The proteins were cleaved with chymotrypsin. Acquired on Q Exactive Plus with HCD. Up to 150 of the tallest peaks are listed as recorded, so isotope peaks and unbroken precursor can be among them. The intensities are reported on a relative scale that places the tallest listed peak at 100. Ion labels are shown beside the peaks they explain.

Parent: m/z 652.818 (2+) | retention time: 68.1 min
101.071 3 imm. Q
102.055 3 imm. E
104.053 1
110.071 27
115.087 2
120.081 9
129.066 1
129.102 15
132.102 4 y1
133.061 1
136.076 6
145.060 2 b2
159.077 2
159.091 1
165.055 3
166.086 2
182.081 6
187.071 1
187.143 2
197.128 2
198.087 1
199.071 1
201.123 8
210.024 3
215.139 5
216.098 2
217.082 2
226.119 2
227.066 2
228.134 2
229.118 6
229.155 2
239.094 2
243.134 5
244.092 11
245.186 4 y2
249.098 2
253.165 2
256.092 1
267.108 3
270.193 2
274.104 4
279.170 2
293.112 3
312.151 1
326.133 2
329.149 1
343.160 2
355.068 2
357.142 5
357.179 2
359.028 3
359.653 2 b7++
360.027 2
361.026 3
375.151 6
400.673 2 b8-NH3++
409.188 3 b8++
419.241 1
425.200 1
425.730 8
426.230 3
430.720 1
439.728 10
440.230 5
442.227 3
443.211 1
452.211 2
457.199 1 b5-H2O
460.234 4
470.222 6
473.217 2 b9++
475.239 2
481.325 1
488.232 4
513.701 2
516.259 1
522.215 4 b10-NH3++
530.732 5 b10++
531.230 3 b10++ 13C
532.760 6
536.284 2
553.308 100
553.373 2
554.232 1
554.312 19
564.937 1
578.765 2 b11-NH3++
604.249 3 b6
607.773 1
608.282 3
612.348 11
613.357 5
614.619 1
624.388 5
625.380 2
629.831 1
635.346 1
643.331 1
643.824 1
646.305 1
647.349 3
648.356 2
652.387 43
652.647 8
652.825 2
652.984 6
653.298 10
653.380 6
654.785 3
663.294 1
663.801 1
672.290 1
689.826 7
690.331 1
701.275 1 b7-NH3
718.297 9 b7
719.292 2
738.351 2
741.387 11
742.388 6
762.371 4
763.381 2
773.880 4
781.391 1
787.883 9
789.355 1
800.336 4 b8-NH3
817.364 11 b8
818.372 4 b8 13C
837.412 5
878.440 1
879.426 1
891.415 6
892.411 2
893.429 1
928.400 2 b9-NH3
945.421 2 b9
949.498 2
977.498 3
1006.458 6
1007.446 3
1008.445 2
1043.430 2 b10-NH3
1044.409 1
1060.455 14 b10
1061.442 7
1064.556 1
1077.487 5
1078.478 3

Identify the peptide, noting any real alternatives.
SGDKSENVQDLL - 99%
Probable co-eluting peptide: LRNIDEHANEDVERML, 3+, precursor 651.99. Ions: b2 (270.193); y3 (419.241); b5 (612.348); y5 (647.349); b6 (741.387)